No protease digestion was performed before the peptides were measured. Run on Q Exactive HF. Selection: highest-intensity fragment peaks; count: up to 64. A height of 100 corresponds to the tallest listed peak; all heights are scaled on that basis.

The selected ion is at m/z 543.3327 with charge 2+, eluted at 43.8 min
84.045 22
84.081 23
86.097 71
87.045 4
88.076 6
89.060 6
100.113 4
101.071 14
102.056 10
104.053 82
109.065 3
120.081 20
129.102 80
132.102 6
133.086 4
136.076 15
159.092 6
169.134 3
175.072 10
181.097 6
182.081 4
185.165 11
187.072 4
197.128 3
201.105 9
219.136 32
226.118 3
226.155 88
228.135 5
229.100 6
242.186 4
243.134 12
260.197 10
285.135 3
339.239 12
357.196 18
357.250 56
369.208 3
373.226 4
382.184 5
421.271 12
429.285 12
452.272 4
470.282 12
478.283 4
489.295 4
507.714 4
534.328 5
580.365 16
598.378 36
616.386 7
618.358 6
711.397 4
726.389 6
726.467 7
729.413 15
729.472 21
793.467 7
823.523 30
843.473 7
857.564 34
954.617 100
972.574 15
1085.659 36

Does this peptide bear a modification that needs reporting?
No, nothing to report.

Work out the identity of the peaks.
132.102 -> y1+ | 260.197 -> y2+ | 357.250 -> y3+ | 616.386 -> y5+ | 729.472 -> y6+ | 857.564 -> y7+ | 429.285 -> y7++ | 954.617 -> y8+ | 229.100 -> b2+ | 357.196 -> b3+ | 470.282 -> b4+ | 598.378 -> b5+ | 729.413 -> b6+ | 242.186 -> y2-H2O+ | 339.239 -> y3-H2O+ | 452.272 -> b4-H2O+ | 580.365 -> b5-H2O+ | 201.105 -> a2+ | 534.328 -> prec-H2O++ | 1085.659 -> prec+ | 226.155 -> PK internal | 373.226 -> IKM internal | 84.081 -> immonium K-NH3 | 86.097 -> immonium L/I | 104.053 -> immonium M

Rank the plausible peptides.
MPKIKMPKI
Conf.: secure
Runners-up: none